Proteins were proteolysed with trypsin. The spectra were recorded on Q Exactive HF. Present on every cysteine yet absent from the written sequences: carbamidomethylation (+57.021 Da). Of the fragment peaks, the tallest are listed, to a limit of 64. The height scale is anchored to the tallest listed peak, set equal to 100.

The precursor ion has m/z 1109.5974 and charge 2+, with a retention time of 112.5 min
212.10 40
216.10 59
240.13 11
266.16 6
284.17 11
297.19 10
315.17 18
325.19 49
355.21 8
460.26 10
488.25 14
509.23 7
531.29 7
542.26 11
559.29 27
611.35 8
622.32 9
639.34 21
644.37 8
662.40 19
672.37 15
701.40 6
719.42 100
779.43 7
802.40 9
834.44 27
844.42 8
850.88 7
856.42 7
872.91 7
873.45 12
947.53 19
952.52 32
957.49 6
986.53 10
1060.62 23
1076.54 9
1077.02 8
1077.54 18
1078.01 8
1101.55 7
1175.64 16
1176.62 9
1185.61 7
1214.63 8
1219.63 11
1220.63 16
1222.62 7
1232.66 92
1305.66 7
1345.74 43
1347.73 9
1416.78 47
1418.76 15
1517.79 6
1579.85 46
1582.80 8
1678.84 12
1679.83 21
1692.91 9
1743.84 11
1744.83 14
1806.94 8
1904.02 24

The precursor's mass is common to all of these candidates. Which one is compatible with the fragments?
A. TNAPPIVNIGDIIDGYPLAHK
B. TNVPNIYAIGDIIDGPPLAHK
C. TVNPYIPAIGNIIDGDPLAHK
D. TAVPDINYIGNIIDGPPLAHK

Result: B, TNVPNIYAIGDIIDGPPLAHK.

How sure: confident
What each peak is: internal PN (212.10) | b2 (216.10) | y2-H2O (266.16) | y2 (284.17) | b3 (315.17) | internal PNI (325.19) | y3 (355.21) | internal PNIY (488.25) | b5-NH3 (509.23) | internal PNIYA (559.29) | a6 (611.35) | b6-NH3 (622.32) | b6 (639.34) | y6 (662.40) | internal PNIYAI (672.37) | y7 (719.42) | b7 (802.40) | y8 (834.44) | b8-NH3 (856.42) | b8 (873.45) | y9 (947.53) | y18++ (952.52) | b9 (986.53) | y10 (1060.62) | y11 (1175.64) | y12 (1232.66) | y13 (1345.74) | y14 (1416.78) | y15 (1579.85) | y16 (1692.91) | y18 (1904.02)